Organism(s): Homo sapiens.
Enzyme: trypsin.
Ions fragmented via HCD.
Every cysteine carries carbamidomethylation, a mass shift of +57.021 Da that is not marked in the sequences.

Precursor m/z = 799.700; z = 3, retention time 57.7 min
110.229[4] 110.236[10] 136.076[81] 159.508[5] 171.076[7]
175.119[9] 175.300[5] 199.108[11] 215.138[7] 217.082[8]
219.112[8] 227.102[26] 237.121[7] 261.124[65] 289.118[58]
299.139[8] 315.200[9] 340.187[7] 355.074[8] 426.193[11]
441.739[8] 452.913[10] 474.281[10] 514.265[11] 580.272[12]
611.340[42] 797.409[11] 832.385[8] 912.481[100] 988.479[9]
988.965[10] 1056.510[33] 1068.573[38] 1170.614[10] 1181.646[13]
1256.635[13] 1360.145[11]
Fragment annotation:
175.119  y1 +R
474.281  y3 +WL
611.340  y4 +H
797.409  y6 +AD
1056.510  y8 +MQ
1256.635  y10 +SL
340.187  int PEL
136.076  imm. Y
Putative peptide: [Carbamyl]-DTYYDTPELSLMQADHWLR
Certainty: 0.90
Could also be: none
PTMs: carbamylation on the N-terminus; Calculated monoisotopic mass: 2396.0743 Da; Share of listed intensity explained: 29%; Cleavages seen: 6 of 18; Protein: Thiamine-triphosphatase (THTPA, Q9BU02); Organism: Homo sapiens